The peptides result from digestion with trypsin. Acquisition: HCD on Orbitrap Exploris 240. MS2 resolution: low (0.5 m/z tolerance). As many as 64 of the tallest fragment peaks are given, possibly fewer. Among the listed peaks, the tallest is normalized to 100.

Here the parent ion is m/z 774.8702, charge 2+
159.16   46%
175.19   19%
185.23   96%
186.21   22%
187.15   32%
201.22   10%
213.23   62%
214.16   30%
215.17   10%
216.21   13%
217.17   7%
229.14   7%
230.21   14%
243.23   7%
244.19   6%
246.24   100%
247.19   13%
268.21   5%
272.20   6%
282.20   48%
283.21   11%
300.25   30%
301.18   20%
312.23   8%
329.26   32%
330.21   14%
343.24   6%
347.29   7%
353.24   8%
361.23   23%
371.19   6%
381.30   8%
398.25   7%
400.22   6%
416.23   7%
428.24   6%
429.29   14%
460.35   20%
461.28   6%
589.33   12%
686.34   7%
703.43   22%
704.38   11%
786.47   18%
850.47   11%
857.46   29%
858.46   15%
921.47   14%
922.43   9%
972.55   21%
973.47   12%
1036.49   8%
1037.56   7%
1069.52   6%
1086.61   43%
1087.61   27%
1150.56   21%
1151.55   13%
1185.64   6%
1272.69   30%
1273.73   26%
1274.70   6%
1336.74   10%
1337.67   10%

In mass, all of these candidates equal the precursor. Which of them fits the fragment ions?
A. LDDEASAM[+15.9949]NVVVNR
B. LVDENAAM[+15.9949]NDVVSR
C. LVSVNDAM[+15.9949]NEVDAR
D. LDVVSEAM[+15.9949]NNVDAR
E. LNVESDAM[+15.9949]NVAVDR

C (LVSVNDAM[+15.9949]NEVDAR).

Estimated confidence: firm, 99%
Peak labels: y1 at 175.19 | y2 at 246.24 | y3 at 361.23 | y4 at 460.35 | y5 at 589.33 | y6 at 703.43 | y7 at 850.47 | y8 at 921.47 | y9 at 1036.49 | y10 at 1150.56 | y12 at 1336.74 | b2 at 213.23 | b3 at 300.25 | y2-NH3 at 229.14 | y3-H2O at 343.24 | y6-NH3 at 686.34 | b3-H2O at 282.20 | b4-H2O at 381.30 | a2 at 185.23 | a3 at 272.20 | a4 at 371.19 | y6 13C at 704.38 | y8 13C at 922.43 | y10 13C at 1151.55 | y12 13C at 1337.67